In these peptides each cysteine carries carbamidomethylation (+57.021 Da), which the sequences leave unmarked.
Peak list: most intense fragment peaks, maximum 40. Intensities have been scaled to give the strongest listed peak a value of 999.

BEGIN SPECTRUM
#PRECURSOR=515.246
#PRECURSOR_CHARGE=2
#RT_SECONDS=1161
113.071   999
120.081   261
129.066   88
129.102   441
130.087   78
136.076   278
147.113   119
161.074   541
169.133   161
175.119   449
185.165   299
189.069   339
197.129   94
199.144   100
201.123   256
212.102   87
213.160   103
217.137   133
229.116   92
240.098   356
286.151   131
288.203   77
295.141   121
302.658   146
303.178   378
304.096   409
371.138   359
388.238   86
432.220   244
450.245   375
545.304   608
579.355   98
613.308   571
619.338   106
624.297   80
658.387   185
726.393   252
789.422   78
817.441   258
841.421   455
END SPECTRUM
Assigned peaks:
| m/z | ion |
|---|---|
| 175.12 | y1 +R |
| 303.18 | y2 +Q |
| 450.25 | y3 +F |
| 613.31 | y4 +Y |
| 726.39 | y5 +L |
| 841.42 | y6 +D |
| 189.07 | b2 +GM |
| 304.10 | b3 +D |
| 286.15 | y2-17 |
| 161.07 | a2 |
| 201.12 | internal-DL-28 |
| 229.12 | internal-DL |
| 120.08 | imm. F |
| 136.08 | imm. Y |
Interpretation: GMDLYFQR
Estimated confidence: 99%
Lower-ranked matches: none in contention
Mods: none
Formula: C46H68N12O13S
Share of listed intensity explained: 47%
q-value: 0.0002
Protein: Puromycin-sensitive aminopeptidase (LOC100838708, A0A0Q3F8V4)
Protein's organism: Brachypodium distachyon
Observed mass: 1028.477 Da

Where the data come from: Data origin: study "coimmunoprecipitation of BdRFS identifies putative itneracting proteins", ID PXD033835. The origin of the sample is Brachypodium distachyon. Co-IP eluates run briefly on 12.5% SDS-PAGE, excised as single band, reduced, alkylated, in-gel trypsin digested; nanoLC on C18 PepMap 25 cm, 30 min gradient; Q Exactive HF-X top-15 DDA with HCD. Conditions of this sample: material: leaf; health: healthy; extract: co-immunoprecipitation eluate, in-gel trypsin digest. Proteins were proteolysed with trypsin. Tandem mass spectra were obtained by HCD.